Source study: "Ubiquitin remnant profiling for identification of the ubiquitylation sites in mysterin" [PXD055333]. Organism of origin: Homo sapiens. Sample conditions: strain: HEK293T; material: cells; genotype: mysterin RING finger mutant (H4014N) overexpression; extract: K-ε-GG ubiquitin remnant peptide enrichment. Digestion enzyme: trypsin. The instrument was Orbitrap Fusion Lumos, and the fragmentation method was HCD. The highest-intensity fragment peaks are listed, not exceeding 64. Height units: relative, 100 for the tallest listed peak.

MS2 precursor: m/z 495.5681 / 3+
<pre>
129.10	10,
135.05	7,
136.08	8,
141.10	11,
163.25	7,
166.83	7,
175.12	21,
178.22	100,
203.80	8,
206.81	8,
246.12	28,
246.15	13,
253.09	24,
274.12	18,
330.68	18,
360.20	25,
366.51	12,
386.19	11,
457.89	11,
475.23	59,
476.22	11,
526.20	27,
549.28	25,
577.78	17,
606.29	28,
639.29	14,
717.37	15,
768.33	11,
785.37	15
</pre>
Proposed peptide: SWHDIEK[GG]DNAR, 0.99
Mods: a diglycine remnant of ubiquitin on K7 | Formula: C62H93N21O22 | Mass error: +1.4 ppm | From protein: Protein transport protein Sec23B (SEC23B, Q15437) | Protein's organism: Homo sapiens
Fragment ions:
175.12 y1
246.15 y2
360.20 y3
475.23 y4
717.37 y5
606.29 y9 2+
274.12 b2
526.20 b4
639.29 b5
768.33 b6
246.12 a2
253.09 HD internal